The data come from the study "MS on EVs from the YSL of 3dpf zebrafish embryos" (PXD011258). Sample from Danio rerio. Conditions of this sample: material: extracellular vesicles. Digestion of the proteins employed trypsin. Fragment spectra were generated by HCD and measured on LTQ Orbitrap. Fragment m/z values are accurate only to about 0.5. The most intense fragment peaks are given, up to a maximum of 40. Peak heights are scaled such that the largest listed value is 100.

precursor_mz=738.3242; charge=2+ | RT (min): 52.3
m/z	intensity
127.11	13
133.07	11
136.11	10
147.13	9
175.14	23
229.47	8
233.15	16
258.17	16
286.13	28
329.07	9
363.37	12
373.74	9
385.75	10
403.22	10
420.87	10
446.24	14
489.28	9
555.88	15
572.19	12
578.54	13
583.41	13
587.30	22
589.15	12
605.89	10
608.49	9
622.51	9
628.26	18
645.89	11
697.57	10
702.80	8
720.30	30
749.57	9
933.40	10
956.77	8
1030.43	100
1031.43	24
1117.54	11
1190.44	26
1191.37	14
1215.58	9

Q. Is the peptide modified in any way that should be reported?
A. Yes. Modification list: carbamidomethylation on C3.

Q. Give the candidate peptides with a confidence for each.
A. VWC(+57.02)PTNEGEPMR (confidence 99%)

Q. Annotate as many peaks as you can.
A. y1 = 175.14 | y3 = 403.22 | y5 = 589.15 | y8 = 933.40 | y9 = 1030.43 | y10 = 1190.44 | b2 = 286.13 | b3 = 446.24 | y5-NH3 = 572.19 | a2 = 258.17 | y9 13C = 1031.43 | y10 13C = 1191.37

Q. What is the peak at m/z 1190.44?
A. That peak, m/z 1190.44, is y10: the last 10 residues (CPTNEGEPMR), charge 1+.

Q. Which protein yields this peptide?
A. E3 ubiquitin-protein ligase UBR4 isoform X1 (ubr4, A0AC58IL79), residues 4485 to 4496.

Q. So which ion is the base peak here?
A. The peak at m/z 1030.43 comes from y9, that is, the last 9 residues (PTNEGEPMR), charge 1+.

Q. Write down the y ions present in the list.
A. y1, y3, y5, y8, y9 and y10.